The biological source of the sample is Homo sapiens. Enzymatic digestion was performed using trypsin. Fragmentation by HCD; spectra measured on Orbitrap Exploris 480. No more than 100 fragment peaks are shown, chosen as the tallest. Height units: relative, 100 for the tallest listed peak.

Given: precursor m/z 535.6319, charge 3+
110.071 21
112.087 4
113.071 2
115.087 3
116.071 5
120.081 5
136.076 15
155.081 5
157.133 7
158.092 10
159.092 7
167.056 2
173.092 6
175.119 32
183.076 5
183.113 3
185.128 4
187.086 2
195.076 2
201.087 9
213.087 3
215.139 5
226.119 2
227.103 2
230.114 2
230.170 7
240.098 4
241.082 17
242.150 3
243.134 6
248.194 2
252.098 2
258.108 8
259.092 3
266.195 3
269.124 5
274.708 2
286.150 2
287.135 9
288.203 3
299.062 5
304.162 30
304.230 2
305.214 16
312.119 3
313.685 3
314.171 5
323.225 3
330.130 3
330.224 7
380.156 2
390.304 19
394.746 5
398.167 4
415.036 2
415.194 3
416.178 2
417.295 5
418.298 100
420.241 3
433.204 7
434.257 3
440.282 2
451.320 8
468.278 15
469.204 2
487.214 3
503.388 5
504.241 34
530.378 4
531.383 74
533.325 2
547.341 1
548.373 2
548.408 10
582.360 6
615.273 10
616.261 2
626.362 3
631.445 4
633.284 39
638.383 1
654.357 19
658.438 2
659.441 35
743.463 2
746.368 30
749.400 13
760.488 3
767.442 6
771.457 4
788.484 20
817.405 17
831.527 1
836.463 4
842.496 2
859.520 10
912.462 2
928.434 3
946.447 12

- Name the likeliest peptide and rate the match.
  [TMTpro]-LLQEALEAEER (99%)

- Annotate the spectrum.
  - 112.09: imm R-17
- 157.13: int AL-28
- 158.09: y1-17
- 173.09: int EA-28
- 175.12: y1
- 183.08: int EA-18
- 185.13: int AL
- 201.09: int EA
- 215.14: int LE-28
- 230.11: int QE-28
- 240.10: int QE-18
- 241.08: int EE-18
- 242.15: int LQ
- 243.13: int LE
- 258.11: int QE
- 259.09: int EE
- 286.15: y2-18
- 287.14: y2-17
- 304.16: y2
- 305.21: intact tag
- 312.12: int EAE-18
- 314.17: int EAL
- 330.13: int EAE
- 390.30: a1
- 415.19: y3-18
- 416.18: y3-17
- 418.30: b1
- 433.20: y3
- 487.21: y4-17
- 503.39: a2
- 504.24: y4
- 531.38: b2
- 615.27: y5-18
- 616.26: y5-17
- 631.45: a3
- 633.28: y5
- 659.44: b3
- 746.37: y6
- 760.49: a4
- 771.46: b4-17
- 788.48: b4
- 817.41: y7
- 831.53: a5
- 842.50: b5-17
- 859.52: b5
- 928.43: y8-18
- 946.45: y8

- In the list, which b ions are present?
  b1, b2, b3, b4 and b5.

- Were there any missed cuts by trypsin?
  No.

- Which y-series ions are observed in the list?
  y1, y2, y3, y4, y5, y6, y7 and y8.

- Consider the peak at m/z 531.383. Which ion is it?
  mz=531.383; ion=b2; description=the first 2 residues (LL), charge 1+